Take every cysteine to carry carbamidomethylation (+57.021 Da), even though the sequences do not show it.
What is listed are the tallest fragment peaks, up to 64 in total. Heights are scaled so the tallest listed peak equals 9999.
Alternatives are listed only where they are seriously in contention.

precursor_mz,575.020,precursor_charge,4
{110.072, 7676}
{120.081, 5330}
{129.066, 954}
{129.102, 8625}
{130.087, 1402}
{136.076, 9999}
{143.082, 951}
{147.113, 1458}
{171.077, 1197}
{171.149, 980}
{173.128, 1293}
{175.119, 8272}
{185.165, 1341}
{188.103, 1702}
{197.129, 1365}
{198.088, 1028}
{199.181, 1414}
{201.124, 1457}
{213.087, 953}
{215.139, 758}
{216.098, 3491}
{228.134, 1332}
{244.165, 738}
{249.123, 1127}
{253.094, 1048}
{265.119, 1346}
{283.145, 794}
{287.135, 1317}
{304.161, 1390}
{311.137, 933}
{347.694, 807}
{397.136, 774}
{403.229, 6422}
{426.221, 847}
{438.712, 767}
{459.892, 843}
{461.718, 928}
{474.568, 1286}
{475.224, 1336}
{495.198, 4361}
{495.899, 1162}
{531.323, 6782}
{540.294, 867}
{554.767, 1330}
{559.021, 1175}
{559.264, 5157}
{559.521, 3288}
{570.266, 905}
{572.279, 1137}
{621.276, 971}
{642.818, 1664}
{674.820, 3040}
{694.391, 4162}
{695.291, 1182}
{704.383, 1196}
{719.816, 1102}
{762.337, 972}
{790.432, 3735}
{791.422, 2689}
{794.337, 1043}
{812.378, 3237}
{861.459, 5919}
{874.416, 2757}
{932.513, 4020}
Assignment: AGNHDIGFHYEM(ox)NTYKVER, probability 90%
Modified residues: oxidation on M12
Elemental formula: C100H145N29O32S
Calculated mass: 2296.0331 Da
Matched intensity: 53%
Backbone bonds with an ion: 10 of 18
From protein: Metallophosphoesterase 1 (MPPE1, Q53F39)
Organism: Homo sapiens
Observed mass: 2296.051 Da
Residues the ladder does not order: A1-G2, N3-D5, I6-F8, Y10-E11, M12-T14
Peak labels:
m/z 136.076: Imm-Y
m/z 175.119: y1
m/z 110.072: Imm-H
m/z 531.323: y4
m/z 403.229: y3
m/z 120.081: Imm-F
m/z 495.198: b5
m/z 694.391: y5
m/z 216.098: internal-NT
m/z 812.378: b8
m/z 674.820: y10²⁺
m/z 188.103: internal-NT-CO
m/z 642.818: y10-CH4SO²⁺
m/z 304.161: y2
m/z 265.119: internal-TY
m/z 475.224: b9²⁺
m/z 287.135: y2-NH3
m/z 559.021: precursor-CH4SO⁴⁺
m/z 495.899: y11³⁺
m/z 253.094: internal-HD
m/z 198.088: internal-NT-H2O
m/z 621.276: b11²⁺
m/z 129.066: b2
m/z 347.694: y5²⁺

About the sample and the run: The sample was sourced from Homo sapiens. The technique used to fragment the peptides was HCD.